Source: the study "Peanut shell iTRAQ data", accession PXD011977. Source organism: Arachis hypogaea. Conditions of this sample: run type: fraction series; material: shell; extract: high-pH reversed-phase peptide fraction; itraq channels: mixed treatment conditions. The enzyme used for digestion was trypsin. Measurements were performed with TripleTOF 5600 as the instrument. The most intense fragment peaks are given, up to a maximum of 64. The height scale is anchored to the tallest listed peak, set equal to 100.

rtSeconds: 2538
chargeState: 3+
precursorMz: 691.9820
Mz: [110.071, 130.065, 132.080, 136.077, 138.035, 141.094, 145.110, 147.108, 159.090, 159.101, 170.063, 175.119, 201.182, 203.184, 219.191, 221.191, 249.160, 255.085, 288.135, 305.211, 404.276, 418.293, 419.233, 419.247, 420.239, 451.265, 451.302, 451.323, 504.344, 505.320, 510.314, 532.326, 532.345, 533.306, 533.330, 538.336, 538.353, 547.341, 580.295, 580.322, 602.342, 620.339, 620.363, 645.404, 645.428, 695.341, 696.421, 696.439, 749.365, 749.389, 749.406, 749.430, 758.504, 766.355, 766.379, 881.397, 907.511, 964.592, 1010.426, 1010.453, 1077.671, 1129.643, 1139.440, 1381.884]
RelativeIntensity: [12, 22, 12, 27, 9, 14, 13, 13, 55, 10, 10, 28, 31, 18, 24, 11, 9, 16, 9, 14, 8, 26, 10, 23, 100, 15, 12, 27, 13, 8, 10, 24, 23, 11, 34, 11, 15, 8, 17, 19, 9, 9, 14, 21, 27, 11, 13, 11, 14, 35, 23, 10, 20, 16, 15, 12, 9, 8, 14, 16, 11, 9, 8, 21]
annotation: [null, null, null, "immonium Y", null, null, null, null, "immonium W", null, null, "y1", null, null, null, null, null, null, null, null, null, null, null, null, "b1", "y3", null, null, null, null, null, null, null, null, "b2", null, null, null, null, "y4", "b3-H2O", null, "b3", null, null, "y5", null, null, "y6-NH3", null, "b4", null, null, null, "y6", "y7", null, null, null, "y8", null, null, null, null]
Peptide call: (itraq8)-DISEWEEDADEYIR, probability 0.99
Calculated mass: 2072.9481 Da
Bonds covered: 11 of 13
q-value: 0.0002
Observed mass: 2072.924 Da